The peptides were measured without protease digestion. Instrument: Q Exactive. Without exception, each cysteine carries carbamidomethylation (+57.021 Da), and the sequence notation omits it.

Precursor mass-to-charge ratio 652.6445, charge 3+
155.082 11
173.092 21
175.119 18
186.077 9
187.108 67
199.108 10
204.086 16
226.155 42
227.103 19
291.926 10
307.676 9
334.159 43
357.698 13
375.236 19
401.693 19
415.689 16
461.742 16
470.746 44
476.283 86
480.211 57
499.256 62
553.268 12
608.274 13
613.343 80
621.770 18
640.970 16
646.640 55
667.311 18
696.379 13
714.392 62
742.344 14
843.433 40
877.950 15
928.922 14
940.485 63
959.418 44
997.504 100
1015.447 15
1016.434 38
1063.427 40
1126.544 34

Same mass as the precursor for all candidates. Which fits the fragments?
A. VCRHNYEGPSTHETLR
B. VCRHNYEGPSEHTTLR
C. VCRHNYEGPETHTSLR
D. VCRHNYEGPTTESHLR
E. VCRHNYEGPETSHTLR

The answer is C, VCRHNYEGPETHTSLR. Counting the matched b and y ions gives 15 for A, 15 for B, 21 for C, 15 for D and 19 for E.

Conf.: confident, 99%
Peak annotations: 175.119 y1 | 375.236 y3 | 476.283 y4 | 613.343 y5 | 714.392 y6 | 357.698 y6^2 | 843.433 y7 | 940.485 y8 | 470.746 y8^2 | 997.504 y9 | 499.256 y9^2 | 1126.544 y10 | 928.922 y15^2 | 553.268 b4 | 667.311 b5 | 334.159 b5^2 | 415.689 b6^2 | 959.418 b7 | 480.211 b7^2 | 1016.434 b8 | 621.770 b10^2 | 696.379 y6-H2O | 461.742 y8-H2O^2 | 646.640 p-H2O^3 | 155.082 int(GP) | 199.108 int(PE-CO) | 227.103 int(PE)